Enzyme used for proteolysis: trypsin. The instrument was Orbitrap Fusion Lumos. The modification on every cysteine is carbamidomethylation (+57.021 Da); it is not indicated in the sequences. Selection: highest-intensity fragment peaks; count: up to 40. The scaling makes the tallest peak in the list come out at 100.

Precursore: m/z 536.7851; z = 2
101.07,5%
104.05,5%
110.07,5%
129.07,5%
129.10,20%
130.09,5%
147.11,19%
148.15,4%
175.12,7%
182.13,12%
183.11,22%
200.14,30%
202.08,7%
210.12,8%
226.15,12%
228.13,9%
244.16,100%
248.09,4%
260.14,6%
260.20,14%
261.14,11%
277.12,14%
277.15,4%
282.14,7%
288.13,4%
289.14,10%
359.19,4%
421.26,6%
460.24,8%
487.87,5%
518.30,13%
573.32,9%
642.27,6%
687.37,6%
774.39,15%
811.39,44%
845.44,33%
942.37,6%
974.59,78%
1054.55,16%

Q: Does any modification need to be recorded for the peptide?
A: No modification to report.

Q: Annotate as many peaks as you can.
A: 147.11 [y1 +K], 244.16 [y2 +P], 359.19 [y3 +D], 460.24 [y4 +T], 573.32 [y5 +L], 687.37 [y6 +N], 774.39 [y7 +S], 845.44 [y8 +A], 228.13 [b2 +QV], 129.10 [y1-H2O], 130.09 [y1-NH3], 226.15 [y2-H2O], 210.12 [b2-H2O], 282.14 [b3-NH3], 811.39 [b8-H2O], 101.07 [a1], 200.14 [a2], 202.08 [SN internal]

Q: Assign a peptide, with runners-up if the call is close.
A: QVASNLTDPK (0.99)

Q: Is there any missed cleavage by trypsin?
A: Count: 0.

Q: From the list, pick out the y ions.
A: y1, y2, y3, y4, y5, y6, y7 and y8.

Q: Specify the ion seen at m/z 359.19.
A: m/z 359.19: y3, the last 3 residues (DPK), charge 1+.